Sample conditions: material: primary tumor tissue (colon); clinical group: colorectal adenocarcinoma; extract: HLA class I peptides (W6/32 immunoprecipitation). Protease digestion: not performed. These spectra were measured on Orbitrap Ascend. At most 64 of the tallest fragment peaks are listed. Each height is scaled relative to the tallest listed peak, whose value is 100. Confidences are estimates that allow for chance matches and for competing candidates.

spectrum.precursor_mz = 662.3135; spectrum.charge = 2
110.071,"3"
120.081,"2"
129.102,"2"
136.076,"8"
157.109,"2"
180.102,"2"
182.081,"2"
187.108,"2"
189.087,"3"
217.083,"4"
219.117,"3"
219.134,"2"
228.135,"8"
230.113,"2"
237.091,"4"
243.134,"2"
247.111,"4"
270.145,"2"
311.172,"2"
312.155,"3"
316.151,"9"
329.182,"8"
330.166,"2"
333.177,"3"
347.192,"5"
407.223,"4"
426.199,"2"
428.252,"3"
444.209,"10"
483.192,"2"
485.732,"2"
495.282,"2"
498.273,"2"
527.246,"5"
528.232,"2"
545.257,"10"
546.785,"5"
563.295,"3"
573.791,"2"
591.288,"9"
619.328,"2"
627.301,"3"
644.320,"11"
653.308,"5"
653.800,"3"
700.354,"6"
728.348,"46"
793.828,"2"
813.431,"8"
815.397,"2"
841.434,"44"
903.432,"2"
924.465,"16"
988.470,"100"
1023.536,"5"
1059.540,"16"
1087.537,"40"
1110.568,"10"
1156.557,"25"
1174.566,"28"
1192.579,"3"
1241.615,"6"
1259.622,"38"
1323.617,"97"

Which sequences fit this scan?
RPSSYHIM[Oxidation]VSM
Confidence in the match: firm, 99%

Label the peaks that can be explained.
{"b8": 988.47, "precursor": 1323.62, "b6": 728.35, "b7": 841.43, "b9": 1087.54, "b10": 1174.57, "b10-H2O": 1156.56, "a9": 1059.54, "b8-CH4SO": 924.47, "b10-CH4SO": 1110.57, "b5": 591.29, "imm. Y": 136.08, "a6": 700.35, "b9-CH4SO": 1023.54, "precursor-H2O 2+": 653.31, "int(M[Oxidation]V)": 247.11, "y2": 237.09, "imm. H": 110.07, "a5": 563.30, "int(M[Oxidation]V-CO)": 219.12, "precursor-NH3 2+": 653.80, "int(VS)": 187.11, "y4": 483.19, "b8-H2O 2+": 485.73}

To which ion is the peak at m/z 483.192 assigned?
m/z 483.192 is labelled y4, which refers to the last 4 residues (MVSM), charge 1+.